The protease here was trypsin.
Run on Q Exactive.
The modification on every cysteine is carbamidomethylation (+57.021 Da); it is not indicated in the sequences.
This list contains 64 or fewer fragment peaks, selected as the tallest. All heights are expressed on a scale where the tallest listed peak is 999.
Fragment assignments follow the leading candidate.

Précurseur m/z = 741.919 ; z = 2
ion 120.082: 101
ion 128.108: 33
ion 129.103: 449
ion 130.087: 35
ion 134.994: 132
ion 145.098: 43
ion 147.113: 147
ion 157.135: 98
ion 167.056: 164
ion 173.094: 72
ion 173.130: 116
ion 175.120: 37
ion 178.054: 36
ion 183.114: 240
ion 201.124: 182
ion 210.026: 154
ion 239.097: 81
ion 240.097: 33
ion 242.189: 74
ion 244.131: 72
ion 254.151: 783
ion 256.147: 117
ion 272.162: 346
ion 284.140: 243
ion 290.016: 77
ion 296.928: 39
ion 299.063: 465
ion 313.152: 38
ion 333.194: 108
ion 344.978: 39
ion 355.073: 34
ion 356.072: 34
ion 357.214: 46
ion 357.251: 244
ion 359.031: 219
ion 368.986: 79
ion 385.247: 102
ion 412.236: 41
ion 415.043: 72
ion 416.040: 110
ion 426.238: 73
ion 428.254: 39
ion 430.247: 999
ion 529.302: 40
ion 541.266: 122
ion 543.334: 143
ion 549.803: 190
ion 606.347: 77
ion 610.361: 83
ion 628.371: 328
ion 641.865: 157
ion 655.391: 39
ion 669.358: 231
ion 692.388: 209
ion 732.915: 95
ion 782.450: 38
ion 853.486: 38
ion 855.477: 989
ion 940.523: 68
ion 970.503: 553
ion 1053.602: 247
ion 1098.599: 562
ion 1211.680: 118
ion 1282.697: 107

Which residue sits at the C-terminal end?
K, lysine.

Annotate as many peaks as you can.
147.113,y1+ +K
333.194,y2+ +W
430.247,y3+ +P
543.334,y4+ +L
855.477,y7+ +PSQ
970.503,y8+ +D
1098.599,y9+ +K
549.803,y9++
1211.680,y10+ +I
606.347,y10++
641.865,y11++ +A
692.388,y12++ +T
201.124,b2+ +VT
272.162,b3+ +A
385.247,b4+ +I
628.371,b6+ +KD
940.523,b9+ +PSQ
1053.602,b10+ +L
129.103,y1-H2O+
130.087,y1-NH3+
412.236,y3-H2O+
183.114,b2-H2O+
254.151,b3-H2O+
610.361,b6-H2O+
173.130,a2+
357.251,a4+
732.915,precursor-H2O++
145.098,TA-CO internal
173.094,TA internal
242.189,IK internal
244.131,KD internal
256.147,PW-CO internal
284.140,PW internal
313.152,PSQ internal
357.214,IKD internal
426.238,PSQL internal
428.254,AIKD internal

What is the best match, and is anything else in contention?
* VTAIKDPSQLPWK (secure)

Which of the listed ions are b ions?
b2, b3, b4, b6, b9 and b10.

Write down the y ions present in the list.
y1, y2, y3, y4, y7, y8, y9, y10, y11 and y12.